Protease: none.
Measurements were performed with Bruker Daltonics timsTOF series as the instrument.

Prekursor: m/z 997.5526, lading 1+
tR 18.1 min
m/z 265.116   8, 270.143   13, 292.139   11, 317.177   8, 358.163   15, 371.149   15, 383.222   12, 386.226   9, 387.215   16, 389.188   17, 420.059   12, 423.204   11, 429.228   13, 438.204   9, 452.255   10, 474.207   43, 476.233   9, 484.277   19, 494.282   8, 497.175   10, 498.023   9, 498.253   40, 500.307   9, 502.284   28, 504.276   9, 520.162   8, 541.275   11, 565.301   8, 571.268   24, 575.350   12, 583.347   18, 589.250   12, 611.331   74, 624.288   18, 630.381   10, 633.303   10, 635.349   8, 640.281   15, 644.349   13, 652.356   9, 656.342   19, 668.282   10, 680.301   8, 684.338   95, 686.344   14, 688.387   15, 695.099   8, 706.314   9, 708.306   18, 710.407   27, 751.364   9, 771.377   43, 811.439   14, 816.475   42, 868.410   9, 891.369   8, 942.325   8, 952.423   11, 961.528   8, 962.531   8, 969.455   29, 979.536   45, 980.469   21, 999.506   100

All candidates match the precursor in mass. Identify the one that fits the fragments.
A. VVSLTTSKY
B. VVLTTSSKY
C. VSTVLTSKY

Answer: C (VSTVLTSKY). b and y ions with a match: 4 for A, 3 for B and 8 for C.

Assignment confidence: very strong
Interpreted peaks: 611.33 is y5, 979.54 is precursor-H2O, 816.48 is b8, 498.25 is y4, 710.41 is y6, 583.35 is b6-H2O, 387.22 is b4, 688.39 is b7, 811.44 is y7, 500.31 is b5, 317.18 is internal-TSK